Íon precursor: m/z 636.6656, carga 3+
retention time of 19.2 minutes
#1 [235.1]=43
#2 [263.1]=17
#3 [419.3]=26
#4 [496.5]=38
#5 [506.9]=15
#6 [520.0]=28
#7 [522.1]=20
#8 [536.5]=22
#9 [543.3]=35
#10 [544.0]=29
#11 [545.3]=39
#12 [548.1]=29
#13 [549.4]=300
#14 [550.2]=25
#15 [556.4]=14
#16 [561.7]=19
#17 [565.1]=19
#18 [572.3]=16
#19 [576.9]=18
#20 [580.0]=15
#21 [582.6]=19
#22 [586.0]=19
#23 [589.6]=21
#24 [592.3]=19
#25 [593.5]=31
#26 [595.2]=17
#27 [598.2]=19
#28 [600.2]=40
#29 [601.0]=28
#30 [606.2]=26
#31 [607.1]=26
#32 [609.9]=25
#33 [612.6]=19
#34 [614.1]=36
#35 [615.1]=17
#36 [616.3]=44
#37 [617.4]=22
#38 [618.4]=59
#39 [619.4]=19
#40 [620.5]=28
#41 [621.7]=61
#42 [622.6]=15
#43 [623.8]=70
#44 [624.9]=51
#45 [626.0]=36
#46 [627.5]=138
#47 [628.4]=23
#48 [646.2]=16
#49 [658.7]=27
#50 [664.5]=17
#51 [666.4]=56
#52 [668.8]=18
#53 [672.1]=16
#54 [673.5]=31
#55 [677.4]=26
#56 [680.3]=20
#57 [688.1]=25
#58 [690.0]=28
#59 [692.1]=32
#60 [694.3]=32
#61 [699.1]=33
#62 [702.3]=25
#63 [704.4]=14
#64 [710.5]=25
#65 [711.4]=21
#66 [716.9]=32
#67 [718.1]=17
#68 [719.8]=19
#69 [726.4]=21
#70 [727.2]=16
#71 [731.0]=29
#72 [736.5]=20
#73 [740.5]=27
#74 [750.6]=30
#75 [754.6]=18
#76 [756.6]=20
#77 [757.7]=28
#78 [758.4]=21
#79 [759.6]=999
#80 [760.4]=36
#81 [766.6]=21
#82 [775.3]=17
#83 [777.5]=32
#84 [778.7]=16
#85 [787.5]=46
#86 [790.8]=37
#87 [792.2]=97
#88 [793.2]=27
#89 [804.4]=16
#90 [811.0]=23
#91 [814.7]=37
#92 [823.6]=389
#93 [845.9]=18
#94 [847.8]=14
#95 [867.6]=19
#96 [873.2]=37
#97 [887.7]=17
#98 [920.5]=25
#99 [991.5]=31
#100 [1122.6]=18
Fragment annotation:
y3 419.3
y4 548.1
y5 677.4
y6 792.2
y7 920.5
y8 991.5
y10^2 618.4
y13^2 759.6
y14^2 823.6
y14^3 549.4
b5 545.3
b11^2 616.3
a2 235.1
y6+i 793.2
Best match: YVKPGQIMAKDEEMIR [almost certain]
Mods: none | Share of listed intensity explained: 48% | Bonds covered: 10 of 15 | Organism: Mesomycoplasma hyopneumoniae | Neutral mass: 1906.975 Da | Residues whose order the peaks leave open: Y1-V2, P4-G5, I7-M8, M14-R16

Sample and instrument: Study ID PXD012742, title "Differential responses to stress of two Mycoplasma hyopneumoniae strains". The study's record names Mesomycoplasma hyopneumoniae J and Mesomycoplasma hyopneumoniae 7448. The study compares proteome responses to heat and oxidative stress between a pathogenic (7448) and a non-pathogenic (J) strain of Mycoplasma hyopneumoniae. Cultures of each strain were grown under control or stress conditions, with biological replicates each analysed twice by LC-MS/MS. Sample details: strain: 7448; treatment: control (no stress). The digest was prepared with trypsin. Which instrument and fragmentation? LTQ Orbitrap Elite and CID. Fragment tolerance: 0.5 m/z.